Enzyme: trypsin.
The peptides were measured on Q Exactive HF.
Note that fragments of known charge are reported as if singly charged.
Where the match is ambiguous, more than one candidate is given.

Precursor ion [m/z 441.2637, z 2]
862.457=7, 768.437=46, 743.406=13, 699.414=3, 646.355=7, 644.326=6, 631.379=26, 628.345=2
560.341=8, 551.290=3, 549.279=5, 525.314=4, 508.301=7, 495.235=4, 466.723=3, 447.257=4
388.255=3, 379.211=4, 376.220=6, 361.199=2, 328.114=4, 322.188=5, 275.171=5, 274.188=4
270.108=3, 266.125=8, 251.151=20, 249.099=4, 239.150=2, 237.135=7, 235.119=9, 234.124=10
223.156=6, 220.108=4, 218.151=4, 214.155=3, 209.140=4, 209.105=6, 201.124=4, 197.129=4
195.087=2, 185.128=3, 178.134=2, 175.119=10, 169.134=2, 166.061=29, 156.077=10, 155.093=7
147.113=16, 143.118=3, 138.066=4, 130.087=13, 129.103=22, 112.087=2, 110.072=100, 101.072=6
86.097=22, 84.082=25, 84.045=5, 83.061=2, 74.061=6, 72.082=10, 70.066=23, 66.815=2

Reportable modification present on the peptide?
Modifications to report: none.

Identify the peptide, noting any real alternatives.
IHALATGAK
Posterior probability: 99%

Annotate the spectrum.
74.061: T immonium
84.082: K-NH3 immonium
86.097: L/I immonium
110.072: H immonium
129.103: y1-H2O
130.087: y1-NH3
147.113: y1
185.128: int(AL)
201.124: y2-NH3
209.105: int(HA)
218.151: y2
223.156: a2
251.151: b2
275.171: y3
322.188: b3
376.220: y4
447.257: y5
560.341: y6
631.379: y7
768.437: y8

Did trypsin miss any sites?
No site was missed.

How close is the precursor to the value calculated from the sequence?
Theoretical m/z = 441.2638, thus error = -0.2 ppm.

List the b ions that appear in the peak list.
b2 and b3.